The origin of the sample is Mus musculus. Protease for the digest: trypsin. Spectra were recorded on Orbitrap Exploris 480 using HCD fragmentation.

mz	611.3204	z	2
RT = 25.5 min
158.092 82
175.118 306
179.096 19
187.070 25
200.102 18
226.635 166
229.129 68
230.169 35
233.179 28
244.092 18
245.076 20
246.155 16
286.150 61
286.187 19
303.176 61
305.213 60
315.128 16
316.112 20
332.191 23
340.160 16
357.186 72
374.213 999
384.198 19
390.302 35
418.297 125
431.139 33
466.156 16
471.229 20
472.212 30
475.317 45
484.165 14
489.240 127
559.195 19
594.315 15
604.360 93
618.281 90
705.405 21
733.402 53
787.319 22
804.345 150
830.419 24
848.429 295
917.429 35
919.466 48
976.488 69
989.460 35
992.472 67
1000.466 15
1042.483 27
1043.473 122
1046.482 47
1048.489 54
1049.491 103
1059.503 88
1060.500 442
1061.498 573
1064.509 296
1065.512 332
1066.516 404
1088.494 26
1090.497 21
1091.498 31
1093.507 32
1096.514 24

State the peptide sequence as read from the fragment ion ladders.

For the precursor at m/z 611.3204 in charge state 2+, the neutral mass is 1220.626 Da.

y series, reading in from the C-terminus, initial value water plus a proton (19.018):
y1 175.118: +156.100 = R
y2 246.155: +71.037 = A
y3 303.176: +57.021 = G
y4 374.213: +71.037 = A
y5 489.240: +115.027 = D
y6 618.281: +129.041 = E
y ion 804.345: +186.064 = a gap that fits W, or A + D, or E + G (order open)
Remainder from the last y ion to MH+: 417.29 = L/I with the terminal +304.21

b ladder from the N-terminus, baseline proton = 1.007:
b1 418.297: +417.290 = L/I with the terminal +304.21
b2 475.317: +57.020 = G
b3 604.360: +129.043 = E
b4 733.402: +129.042 = E
b5 848.429: +115.027 = D
b6 919.466: +71.037 = A
b7 976.488: +57.022 = G
Step from the final b ion to the whole peptide (MH+ - H2O): 227.13 = a gap that fits A + R, or L/I + N, or Q + V (order open)

We match the spectrum to [+304.2071]-LGEEDAGAR, calculated mass 1220.632 Da. The steps do not tell L from I, so the letters chosen there are not shown by the ladders.

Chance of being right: 99%
Assignments: 175.118 y1 +R, 246.155 y2 +A, 303.176 y3 +G, 374.213 y4 +A, 489.240 y5 +D, 618.281 y6 +E, 804.345 y8 +GE, 418.297 b1 +[+304.2071]-L, 475.317 b2 +G, 604.360 b3 +E, 733.402 b4 +E, 848.429 b5 +D, 919.466 b6 +A, 976.488 b7 +G, 158.092 y1-17, 229.129 y2-17, 286.150 y3-17, 357.186 y4-17, 179.096 y4-17^2+, 471.229 y5-18, 472.212 y5-17, 787.319 y8-17, 830.419 b5-18, 390.302 a1, 705.405 a4, 187.070 internal GE, 200.102 internal AGA, 244.092 internal DAG, 245.076 internal ED, 315.128 internal DAGA, 316.112 internal GEE, 431.139 internal GEED, 305.213 tag ion